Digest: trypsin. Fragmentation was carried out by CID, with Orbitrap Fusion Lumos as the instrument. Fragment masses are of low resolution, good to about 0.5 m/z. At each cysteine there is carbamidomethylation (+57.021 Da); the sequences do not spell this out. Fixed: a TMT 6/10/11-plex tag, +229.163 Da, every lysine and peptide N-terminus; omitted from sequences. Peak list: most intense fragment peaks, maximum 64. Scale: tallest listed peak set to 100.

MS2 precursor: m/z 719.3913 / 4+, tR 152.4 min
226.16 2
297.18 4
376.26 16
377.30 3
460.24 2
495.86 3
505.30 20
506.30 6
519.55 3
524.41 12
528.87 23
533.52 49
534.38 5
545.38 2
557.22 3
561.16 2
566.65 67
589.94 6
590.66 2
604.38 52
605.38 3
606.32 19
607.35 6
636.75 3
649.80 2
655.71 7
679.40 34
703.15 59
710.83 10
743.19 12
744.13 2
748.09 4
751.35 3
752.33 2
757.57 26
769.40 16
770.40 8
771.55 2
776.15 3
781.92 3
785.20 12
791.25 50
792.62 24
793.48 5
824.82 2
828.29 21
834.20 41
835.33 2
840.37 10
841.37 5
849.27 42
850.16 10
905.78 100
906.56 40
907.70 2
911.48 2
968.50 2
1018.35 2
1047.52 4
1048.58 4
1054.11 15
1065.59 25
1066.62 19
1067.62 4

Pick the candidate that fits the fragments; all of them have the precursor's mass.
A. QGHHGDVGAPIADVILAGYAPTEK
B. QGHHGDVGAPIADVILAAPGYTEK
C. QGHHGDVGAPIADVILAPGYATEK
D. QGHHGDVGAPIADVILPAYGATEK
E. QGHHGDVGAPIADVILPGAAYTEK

Answer: E, QGHHGDVGAPIADVILPGAAYTEK.

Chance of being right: 0.99
Annotated peaks:
y1 376.26
y1 M+1 377.30
y2 505.30
y2 M+1 506.30
a3 or y8-H2O(2+) 524.41
b14(3+) 528.87
y8(2+) 533.52
b15(3+) 566.65
y9(2+) 589.94
b16(3+) 604.38
y3 606.32
y3 M+1 607.35
b19(3+) 679.40
b13(2+) 743.19
y4 769.40
y4 M+1 770.40
b14(2+) 792.62
y5 840.37
y5 M+1 841.37
b15(2+) 849.27
b16(2+) 905.78
y6 911.48
y7 968.50
y8-H2O 1047.52
y8-NH3 1048.58
y8 1065.59
y8 M+1 1066.62